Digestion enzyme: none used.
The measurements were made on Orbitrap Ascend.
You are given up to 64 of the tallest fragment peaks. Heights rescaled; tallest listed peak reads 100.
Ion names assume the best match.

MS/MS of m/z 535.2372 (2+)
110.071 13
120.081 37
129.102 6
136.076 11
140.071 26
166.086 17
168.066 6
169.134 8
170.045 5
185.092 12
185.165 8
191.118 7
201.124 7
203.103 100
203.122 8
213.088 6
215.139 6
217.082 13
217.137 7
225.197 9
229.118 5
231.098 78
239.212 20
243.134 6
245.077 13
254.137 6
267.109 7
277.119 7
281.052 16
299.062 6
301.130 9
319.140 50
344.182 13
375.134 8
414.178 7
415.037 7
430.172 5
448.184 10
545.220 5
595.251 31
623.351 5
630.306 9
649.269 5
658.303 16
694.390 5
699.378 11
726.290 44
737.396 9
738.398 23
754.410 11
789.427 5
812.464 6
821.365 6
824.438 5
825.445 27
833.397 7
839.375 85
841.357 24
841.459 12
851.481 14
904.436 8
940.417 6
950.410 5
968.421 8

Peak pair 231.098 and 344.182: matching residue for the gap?
Gap: 113.084 | Match: leucine or isoleucine (L/I) | Residue mass: 113.084

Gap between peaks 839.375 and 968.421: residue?
That is a gap of 129.046, so it matches glutamate (E) (residue mass 129.043).

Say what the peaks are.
[(319.140, "y2"), (448.184, "y3"), (595.251, "y4"), (726.290, "y5"), (839.375, "y6"), (968.421, "y7"), (231.098, "b2"), (344.182, "b3"), (301.130, "y2-H2O"), (430.172, "y3-H2O"), (821.365, "y6-H2O"), (950.410, "y7-H2O"), (213.088, "b2-H2O"), (203.103, "a2"), (215.139, "int(EL-CO)"), (243.134, "int(EL)"), (267.109, "int(EH)"), (277.119, "int(FE)"), (414.178, "int(FEH)"), (545.220, "int(MFEH)"), (110.071, "Imm-H"), (120.081, "Imm-F"), (136.076, "Imm-Y")]

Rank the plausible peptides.
TELMFEHY
Confidence: confident

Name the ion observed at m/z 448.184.
m/z 448.184 = y3; the last 3 residues (EHY), charge 1+.